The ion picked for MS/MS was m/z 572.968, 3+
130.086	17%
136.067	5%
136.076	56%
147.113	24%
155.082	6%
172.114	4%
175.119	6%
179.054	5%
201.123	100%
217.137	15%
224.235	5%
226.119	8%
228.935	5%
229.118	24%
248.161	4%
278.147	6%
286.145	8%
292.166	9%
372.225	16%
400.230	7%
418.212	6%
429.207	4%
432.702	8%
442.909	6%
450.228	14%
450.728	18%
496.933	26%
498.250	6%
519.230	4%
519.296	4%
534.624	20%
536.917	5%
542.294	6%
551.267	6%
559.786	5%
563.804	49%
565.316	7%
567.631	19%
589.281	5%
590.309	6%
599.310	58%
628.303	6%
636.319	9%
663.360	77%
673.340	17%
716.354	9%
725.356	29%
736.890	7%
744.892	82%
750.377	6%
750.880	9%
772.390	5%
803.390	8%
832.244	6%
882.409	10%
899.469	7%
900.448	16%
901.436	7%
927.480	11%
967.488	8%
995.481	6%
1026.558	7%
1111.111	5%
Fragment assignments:
  147.113 y1
  372.225 y4
  589.281 y6
  927.480 y9
  542.294 y10^2
  599.310 y11^2
  663.360 y12^2
  744.892 y13^2
  496.933 y13^3
  534.624 y14^3
  229.118 b2
  673.340 b11^2
  750.377 b13^2
  130.086 y1-NH3
  201.123 a2
  155.082 int. PG
  226.119 int. PGA
  292.166 int. YK
  519.296 int. LYKN
  136.076 Y immonium
  750.880 b13^2+i
First choice: DLYKNRPLQGC(cam)PGAK (99%)
Modified residues: carbamidomethylation on C11 | Molecular formula: C74H121N23O22S | Calculated mass: 1715.8777 Da | Intensity explained: 61% | From protein: SPARC-related modular calcium-binding protein 2 (Smoc2, Q8CD91) | Protein positions: 294-308 | Protein's organism: Mus musculus | Stretches of unproven order: P7-Q9, G10-C11, P12-G13

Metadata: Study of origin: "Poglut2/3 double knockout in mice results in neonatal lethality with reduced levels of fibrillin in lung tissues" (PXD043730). Taxonomy: Mus musculus. Proteolytic enzyme: trypsin. Instrument: Q Exactive; fragmentation: HCD.